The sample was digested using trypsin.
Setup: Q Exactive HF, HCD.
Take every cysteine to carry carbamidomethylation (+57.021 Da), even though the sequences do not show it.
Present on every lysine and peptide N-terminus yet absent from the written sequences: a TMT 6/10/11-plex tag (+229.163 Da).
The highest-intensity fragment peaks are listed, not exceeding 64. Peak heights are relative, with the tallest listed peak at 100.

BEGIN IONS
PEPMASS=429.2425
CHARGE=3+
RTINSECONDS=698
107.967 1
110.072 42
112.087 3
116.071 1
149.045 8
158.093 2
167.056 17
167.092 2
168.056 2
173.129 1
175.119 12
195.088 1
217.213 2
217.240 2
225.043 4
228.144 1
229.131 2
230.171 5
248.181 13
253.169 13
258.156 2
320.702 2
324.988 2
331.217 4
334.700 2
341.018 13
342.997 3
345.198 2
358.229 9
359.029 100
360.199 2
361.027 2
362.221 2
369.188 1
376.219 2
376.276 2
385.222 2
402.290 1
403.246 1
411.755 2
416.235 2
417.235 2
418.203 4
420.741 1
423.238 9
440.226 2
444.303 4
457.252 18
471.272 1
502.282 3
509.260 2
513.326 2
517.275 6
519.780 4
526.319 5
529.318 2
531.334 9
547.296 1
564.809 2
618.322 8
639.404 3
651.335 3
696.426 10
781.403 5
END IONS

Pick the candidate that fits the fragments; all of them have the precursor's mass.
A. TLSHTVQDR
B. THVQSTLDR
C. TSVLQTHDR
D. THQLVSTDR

A, TLSHTVQDR. Matched ions (b and y): 9 for A, 2 for B, 2 for C and 2 for D.

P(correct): 0.99
Annotation:
mz,ion
110.072,imm. H
112.087,imm. R-NH3
158.093,y1-NH3
175.119,y1
230.171,intact tag
331.217,b1
334.700,b4^2
369.188,y6-H2O^2
376.219,b5-H2O^2
385.222,b5^2
418.203,y3
423.238,prec-H2O^3
444.303,b2
513.326,b3-H2O
517.275,y4
531.334,b3
547.296,b8-H2O^2
618.322,y5